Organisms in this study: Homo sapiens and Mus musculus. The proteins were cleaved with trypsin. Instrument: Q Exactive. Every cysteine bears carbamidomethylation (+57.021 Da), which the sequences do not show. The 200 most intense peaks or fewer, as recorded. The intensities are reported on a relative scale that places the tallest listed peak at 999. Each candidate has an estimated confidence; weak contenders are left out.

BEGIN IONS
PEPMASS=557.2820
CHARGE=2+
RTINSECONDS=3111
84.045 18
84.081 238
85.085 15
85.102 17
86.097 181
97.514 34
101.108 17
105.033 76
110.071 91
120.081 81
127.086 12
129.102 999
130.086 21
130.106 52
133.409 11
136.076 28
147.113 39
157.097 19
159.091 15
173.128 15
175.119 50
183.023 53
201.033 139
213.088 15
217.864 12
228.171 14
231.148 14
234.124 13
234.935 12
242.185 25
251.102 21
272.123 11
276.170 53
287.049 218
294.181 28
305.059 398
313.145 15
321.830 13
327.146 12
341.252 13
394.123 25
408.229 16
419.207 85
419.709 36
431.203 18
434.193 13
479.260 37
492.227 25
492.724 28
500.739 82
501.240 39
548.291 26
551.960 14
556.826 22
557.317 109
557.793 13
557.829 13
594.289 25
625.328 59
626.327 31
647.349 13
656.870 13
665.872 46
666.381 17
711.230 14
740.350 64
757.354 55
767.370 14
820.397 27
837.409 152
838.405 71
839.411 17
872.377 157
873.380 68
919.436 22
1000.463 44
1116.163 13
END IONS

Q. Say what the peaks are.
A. [(147.113, "y1 +K"), (294.181, "y2 +F"), (408.229, "y3 +N"), (479.260, "y4 +A"), (594.289, "y5 +D"), (757.354, "y6 +Y"), (872.377, "y7 +D"), (1000.463, "y8 +K"), (500.739, "y8++"), (242.185, "b2 +IK"), (820.397, "b7"), (129.102, "y1-H2O"), (130.086, "y1-NH3"), (276.170, "y2-H2O"), (492.227, "y8-NH3++"), (394.123, "internal DYD"), (84.081, "imm. K-NH3"), (86.097, "imm. L/I"), (101.108, "imm. K"), (120.081, "imm. F"), (136.076, "imm. Y"), (85.085, "imm. K-NH3 M+1"), (130.106, "y1-H2O M+1"), (492.724, "y8-NH3++ M+1"), (501.240, "y8++ M+1"), (873.380, "y7 M+1")]

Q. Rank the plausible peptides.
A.
1. IKDYDANFK | very strong